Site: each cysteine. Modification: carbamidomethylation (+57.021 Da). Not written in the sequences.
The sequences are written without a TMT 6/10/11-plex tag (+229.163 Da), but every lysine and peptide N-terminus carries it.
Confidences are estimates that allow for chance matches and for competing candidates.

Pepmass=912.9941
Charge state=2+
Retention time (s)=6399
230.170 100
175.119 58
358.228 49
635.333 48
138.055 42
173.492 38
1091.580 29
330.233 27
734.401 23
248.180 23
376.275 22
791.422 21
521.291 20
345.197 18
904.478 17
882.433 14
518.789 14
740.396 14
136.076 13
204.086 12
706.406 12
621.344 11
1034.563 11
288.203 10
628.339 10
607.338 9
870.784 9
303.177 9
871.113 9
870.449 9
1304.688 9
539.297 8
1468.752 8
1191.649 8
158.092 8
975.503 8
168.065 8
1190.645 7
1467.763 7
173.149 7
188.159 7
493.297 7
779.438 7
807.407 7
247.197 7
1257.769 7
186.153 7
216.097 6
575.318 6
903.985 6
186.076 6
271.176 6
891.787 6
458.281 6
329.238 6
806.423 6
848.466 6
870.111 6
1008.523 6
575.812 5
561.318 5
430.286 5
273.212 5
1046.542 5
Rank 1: QYNVGPSASQYLLR
How sure: 99%
Modified residues: only the fixed ones
Calculated monoisotopic mass: 1823.9733 Da
Matched intensity: 58%
Backbone bonds with an ion: 9 of 13
Neutral mass: 1823.974 Da
Residues whose order the peaks leave open: P6-S7, S9-L12
Peak assignments:
* 175.119 = y1
* 288.203 = y2
* 779.438 = y6
* 1034.563 = y9
* 1091.580 = y10
* 1190.645 = y11
* 1304.688 = y12
* 1467.763 = y13
* 358.228 = b1
* 521.291 = b2
* 635.333 = b3
* 734.401 = b4
* 791.422 = b5
* 975.503 = b7
* 1046.542 = b8
* 158.092 = y1-NH3
* 271.176 = y2-NH3
* 330.233 = a1
* 493.297 = a2
* 607.338 = a3
* 706.406 = a4
* 903.985 = precursor-H2O^2+
* 904.478 = precursor-NH3^2+
* 216.097 = int(SQ)
* 136.076 = imm. Y
* 230.170 = intact tag
* 1191.649 = y11 iso1

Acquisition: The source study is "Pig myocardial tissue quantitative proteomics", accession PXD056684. Species of origin: Sus scrofa domesticus. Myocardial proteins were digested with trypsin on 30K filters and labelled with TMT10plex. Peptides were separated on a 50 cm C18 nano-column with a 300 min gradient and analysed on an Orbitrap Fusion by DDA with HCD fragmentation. Sample details: strain: Large White; material: myocardial tissue. The protease used was trypsin. The mass spectrometer used was Orbitrap Fusion, with HCD as the fragmentation method.